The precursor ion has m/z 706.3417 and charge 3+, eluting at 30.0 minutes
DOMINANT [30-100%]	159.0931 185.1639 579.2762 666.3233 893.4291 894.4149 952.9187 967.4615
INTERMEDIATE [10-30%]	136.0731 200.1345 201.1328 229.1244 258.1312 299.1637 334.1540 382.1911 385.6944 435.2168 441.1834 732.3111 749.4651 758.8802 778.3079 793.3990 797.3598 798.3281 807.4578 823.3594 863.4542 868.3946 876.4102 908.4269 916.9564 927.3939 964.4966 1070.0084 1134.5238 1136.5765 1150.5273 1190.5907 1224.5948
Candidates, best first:
1. EHYGPVNAVWANLSGSPYR - very likely
Molecular formula: C96H137N27O28 | Theoretical neutral mass: 2116.0126 Da | Mass error: -4.4 ppm | Neutral mass: 2116.003 Da
Identified fragments: 136.0731: Imm-Y | 159.0931: Imm-W | 666.3233: y6 | 758.8802: y14-NH3++ | 797.3598: b7 | 868.3946: b8 | 876.4102: y8-NH3 | 916.9564: y17-H2O++ | 964.4966: y9 | 967.4615: b9 | 1224.5948: b11

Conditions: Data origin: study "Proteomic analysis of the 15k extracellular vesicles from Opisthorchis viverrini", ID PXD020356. Organism of origin: Opisthorchis viverrini. Sample details: material: extracellular vesicles pelleting at 15,000 g (microvesicles); extract: EV cargo (luminal) proteins. The protease here was trypsin. Data were collected on TripleTOF 6600.